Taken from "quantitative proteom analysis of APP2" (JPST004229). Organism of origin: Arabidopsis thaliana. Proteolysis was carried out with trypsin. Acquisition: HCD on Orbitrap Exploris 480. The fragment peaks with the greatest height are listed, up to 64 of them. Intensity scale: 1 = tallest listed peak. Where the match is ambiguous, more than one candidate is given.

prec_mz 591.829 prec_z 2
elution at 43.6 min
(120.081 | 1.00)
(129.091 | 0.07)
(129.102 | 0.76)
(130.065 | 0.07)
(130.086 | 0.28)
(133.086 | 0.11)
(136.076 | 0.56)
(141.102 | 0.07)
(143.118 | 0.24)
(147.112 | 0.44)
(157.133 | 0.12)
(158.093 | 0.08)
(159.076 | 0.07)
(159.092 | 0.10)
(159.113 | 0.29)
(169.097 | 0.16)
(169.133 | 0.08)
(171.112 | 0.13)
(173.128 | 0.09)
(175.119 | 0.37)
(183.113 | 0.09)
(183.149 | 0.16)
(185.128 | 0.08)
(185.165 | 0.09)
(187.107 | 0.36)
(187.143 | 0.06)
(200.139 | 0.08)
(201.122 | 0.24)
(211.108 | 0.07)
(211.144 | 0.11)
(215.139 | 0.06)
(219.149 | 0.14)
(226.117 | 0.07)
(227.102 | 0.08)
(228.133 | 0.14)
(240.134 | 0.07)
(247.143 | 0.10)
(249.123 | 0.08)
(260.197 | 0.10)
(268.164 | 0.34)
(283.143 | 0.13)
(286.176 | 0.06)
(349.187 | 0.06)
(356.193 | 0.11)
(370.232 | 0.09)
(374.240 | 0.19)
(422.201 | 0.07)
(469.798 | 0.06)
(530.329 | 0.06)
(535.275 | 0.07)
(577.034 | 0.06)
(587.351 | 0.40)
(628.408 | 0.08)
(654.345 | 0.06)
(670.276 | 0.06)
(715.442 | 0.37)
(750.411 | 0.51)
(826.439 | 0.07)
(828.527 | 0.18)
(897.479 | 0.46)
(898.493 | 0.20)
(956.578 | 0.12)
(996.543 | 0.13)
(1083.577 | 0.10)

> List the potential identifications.
VSVFYGGVNIK [0.99]

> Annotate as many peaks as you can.
120.081 imm F | 129.102 y1-H2O | 130.086 y1-NH3 | 136.076 imm Y | 147.112 y1 | 159.113 a2 | 169.097 b2-H2O | 187.107 b2 | 200.139 NI-CO internal | 219.149 VF-CO internal | 228.133 NI internal | 247.143 VF internal | 260.197 y2 | 268.164 b3-H2O | 286.176 b3 | 374.240 y3 | 530.329 y5 | 587.351 y6 | 750.411 y7 | 897.479 y8 | 996.543 y9 | 1083.577 y10

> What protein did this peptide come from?
DEAD-box ATP-dependent RNA helicase 56 (RH56, Q9LFN6), residues 146 to 156 (shared; other genes: 5).